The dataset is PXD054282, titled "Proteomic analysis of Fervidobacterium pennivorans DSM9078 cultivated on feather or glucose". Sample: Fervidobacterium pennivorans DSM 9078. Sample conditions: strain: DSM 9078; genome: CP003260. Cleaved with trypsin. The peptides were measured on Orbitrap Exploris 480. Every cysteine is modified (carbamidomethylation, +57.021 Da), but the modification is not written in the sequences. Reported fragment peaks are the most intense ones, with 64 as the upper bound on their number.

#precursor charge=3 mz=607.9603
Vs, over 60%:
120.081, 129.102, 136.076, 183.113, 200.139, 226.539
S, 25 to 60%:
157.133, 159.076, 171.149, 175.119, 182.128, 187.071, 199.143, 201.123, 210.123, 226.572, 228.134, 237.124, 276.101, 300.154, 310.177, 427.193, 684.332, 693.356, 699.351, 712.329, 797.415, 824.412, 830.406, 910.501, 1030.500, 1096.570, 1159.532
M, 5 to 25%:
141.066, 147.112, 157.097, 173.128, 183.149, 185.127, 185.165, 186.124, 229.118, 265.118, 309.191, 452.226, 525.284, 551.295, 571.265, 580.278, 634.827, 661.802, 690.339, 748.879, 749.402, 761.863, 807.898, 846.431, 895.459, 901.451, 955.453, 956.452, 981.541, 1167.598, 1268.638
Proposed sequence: ADLVTYEEAHEFIER (99%)
Elemental formula: C81H120N20O28 | Calculated monoisotopic mass: 1820.8581 Da | Bonds covered: 10 of 14 | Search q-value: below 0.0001 | Protein: Hydrogenase, Fe-only (Ferpe_0862, H9UBT3) | Protein positions: 268-282 | Taxon: Fervidobacterium pennivorans | Cleavage: one end was not made by the enzyme | Order taken from the database: A1-D2, E11-E14
Fragment matches:
imm. F: 120.081
imm. Y: 136.076
a2: 159.076
y1: 175.119
b2: 187.071
b3: 300.154
y9-H2O++: 571.265
y9++: 580.278
y10++: 661.802
y5: 693.356
y11++: 712.329
y12++: 761.863
y6: 830.406
y7: 901.451
y8: 1030.500
y9: 1159.532